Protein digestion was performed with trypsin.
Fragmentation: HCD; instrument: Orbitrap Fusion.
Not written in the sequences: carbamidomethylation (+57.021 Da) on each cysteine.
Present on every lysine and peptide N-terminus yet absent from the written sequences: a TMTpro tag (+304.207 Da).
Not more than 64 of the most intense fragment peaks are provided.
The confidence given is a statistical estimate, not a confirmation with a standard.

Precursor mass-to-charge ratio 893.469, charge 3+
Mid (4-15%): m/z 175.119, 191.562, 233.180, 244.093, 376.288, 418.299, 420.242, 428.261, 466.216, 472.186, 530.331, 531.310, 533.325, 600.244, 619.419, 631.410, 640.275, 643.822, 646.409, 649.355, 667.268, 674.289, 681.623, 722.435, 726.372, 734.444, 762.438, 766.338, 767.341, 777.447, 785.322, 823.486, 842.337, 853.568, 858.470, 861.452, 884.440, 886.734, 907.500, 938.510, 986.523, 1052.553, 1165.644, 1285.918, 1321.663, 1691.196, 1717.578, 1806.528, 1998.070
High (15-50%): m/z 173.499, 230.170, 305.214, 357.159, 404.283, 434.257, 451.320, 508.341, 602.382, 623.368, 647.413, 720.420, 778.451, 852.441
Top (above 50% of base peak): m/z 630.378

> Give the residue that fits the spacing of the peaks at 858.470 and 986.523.
Subtraction gives 128.053, which matches the residue mass of glutamine (Q) (128.059).

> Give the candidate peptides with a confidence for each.
1) EPVPMQDQGQVLNDTVDGK: confident

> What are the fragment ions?
244.093 = internal QD; 305.214 = cleaved tag; 357.159 = internal PMQ; 434.257 = b1; 451.320 = y1; 472.186 = internal PMQD; 508.341 = y2; 531.310 = b2; 600.244 = internal PMQDQ; 602.382 = a3; 623.368 = y3; 630.378 = b3; 722.435 = y4; 823.486 = y5; 858.470 = b5; 938.510 = y6; 986.523 = b6; 1052.553 = y7; 1165.644 = y8

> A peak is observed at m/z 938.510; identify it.
Peak at m/z 938.510, assigned y6: the last 6 residues (DTVDGK), charge 1+.